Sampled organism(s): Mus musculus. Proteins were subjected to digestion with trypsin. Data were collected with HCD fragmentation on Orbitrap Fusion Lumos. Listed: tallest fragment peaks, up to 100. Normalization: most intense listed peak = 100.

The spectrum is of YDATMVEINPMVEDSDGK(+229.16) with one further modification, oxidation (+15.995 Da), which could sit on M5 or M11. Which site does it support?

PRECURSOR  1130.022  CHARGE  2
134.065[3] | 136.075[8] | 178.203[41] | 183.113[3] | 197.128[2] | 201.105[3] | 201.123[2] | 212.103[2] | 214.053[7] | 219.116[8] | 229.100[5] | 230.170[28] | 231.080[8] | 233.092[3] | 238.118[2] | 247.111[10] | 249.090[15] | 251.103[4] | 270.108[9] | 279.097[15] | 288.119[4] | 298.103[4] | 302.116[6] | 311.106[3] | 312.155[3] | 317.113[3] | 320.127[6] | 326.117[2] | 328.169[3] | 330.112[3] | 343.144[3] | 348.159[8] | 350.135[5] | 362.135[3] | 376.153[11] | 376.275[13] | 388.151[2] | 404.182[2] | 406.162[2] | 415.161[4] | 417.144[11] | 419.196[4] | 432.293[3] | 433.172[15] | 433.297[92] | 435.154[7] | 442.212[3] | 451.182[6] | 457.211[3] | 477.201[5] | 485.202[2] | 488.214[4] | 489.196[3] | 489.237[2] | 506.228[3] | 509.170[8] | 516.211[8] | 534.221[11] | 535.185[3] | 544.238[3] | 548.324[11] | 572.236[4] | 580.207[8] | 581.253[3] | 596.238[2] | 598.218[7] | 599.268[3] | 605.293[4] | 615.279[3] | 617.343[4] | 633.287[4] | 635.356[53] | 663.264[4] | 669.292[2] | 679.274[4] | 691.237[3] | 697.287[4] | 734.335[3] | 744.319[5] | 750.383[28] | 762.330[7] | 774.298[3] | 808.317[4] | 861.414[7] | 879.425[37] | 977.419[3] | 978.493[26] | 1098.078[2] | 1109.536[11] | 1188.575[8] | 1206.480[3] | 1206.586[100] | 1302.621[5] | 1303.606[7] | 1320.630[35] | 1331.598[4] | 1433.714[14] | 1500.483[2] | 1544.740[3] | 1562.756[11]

So it is M5: YDATM(+15.99)VEINPMVEDSDGK(+229.16). The modification must be on M5, not on M11, to fit y9 at 1206.586, y10 at 1320.630 and y11 at 1433.714.

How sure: 0.99
Interpreted peaks: 136.075 imm(Y), 201.105 internal-PM-CO, 212.103 internal-NP, 219.116 internal-M(+15.99)V-CO, 229.100 internal-PM, 230.170 intact tag, 231.080 internal-TM(+15.99)-H2O, 247.111 internal-M(+15.99)V, 249.090 internal-TM(+15.99), 251.103 a2, 270.108 internal-DAT-H2O, 279.097 b2, 288.119 internal-DAT, 302.116 internal-ATM(+15.99)-H2O, 320.127 internal-ATM(+15.99), 328.169 internal-PMV, 343.144 internal-NPM, 348.159 internal-TM(+15.99)V, 350.135 b3, 376.153 internal-M(+15.99)VE, 376.275 y1, 419.196 internal-ATM(+15.99)V, 433.172 b4-H2O, 433.297 y2, 435.154 internal-DATM(+15.99), 442.212 internal-NPMV, 451.182 b4, 457.211 internal-PMVE, 477.201 internal-TM(+15.99)VE, 489.237 internal-M(+15.99)VEI, 534.221 b5-CH4SO, 548.324 y3, 572.236 internal-PMVED, 580.207 b5-H2O, 598.218 b5, 617.343 y4-H2O, 633.287 b6-CH4SO, 635.356 y4, 669.292 a6, 679.274 b6-H2O, 697.287 b6, 750.383 y5, 762.330 b7-CH4SO, 808.317 b7-H2O, 861.414 y6-H2O, 879.425 y6, 978.493 y7, 1109.536 y8, 1188.575 y9-H2O, 1206.586 y9, 1302.621 y10-H2O, 1303.606 y10-NH3, 1320.630 y10, 1433.714 y11, 1544.740 y12-H2O, 1562.756 y12